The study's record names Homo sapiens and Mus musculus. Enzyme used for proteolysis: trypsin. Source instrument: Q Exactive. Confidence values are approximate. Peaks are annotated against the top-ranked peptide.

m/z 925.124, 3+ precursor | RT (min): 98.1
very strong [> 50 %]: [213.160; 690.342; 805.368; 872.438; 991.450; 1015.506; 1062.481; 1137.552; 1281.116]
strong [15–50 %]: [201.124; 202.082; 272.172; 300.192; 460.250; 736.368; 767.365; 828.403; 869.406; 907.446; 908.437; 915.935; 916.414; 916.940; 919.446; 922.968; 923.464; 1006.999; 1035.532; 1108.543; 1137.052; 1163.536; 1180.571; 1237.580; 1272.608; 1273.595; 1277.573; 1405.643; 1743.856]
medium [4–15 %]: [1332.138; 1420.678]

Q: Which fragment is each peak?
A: 272.17 -> y2, 460.25 -> y4, 690.34 -> y6, 805.37 -> y7, 991.45 -> y8, 1062.48 -> y9, 1163.54 -> y10, 1277.57 -> y11, 1405.64 -> y12, 767.37 -> y13 2+, 1743.86 -> y15, 872.44 -> y15 2+, 922.97 -> y16 2+, 1015.51 -> y18 2+, 1108.54 -> y19 2+, 1137.05 -> y20 2+, 1180.57 -> y21 2+, 1237.58 -> y22 2+, 1281.12 -> y23 2+, 213.16 -> b2, 300.19 -> b3, 1007.00 -> y18-NH3 2+, 1272.61 -> y23-NH3 2+, 919.45 -> prec-NH3 3+, 201.12 -> internal-LS, 202.08 -> internal-SN, 923.46 -> y16 2+ isotope, 1137.55 -> y20 2+ isotope

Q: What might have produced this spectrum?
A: VLSNSGWGQTPIKQNTAWDTETSPR
Estimated confidence: very strong